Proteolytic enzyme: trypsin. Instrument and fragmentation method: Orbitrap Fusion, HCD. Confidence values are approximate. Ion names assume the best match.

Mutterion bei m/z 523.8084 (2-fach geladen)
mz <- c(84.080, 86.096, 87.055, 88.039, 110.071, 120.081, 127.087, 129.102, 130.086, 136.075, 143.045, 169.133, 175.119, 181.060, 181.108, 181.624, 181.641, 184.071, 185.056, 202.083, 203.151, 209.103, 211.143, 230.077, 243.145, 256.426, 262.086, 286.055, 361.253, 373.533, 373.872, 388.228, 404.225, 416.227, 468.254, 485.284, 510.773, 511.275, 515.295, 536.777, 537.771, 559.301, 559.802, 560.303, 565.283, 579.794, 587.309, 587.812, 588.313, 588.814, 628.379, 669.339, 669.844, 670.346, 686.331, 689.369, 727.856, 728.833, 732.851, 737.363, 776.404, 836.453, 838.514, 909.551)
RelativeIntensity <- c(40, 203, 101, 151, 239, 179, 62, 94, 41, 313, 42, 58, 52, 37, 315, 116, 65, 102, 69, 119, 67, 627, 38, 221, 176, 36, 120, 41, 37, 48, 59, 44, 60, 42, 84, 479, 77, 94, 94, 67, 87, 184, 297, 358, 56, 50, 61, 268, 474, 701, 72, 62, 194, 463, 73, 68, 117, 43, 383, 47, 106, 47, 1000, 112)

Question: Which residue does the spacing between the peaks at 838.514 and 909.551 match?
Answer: A gap of 71.037 fits alanine (A), residue mass 71.037.

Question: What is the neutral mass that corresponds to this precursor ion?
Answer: It comes to 1045.602 Da, via (m/z − 1.00728) × 2.

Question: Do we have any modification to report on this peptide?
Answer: None.

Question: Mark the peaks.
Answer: 175.12: y1 +R; 416.23: y4 +GPS; 515.30: y5 +V; 628.38: y6 +L; 838.51: y8 +PI; 909.55: y9 +A; 209.10: b2 +HA; 181.11: a2; 86.10: immonium L/I; 110.07: immonium H

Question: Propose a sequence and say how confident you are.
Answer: HAPILVGPSR [99%]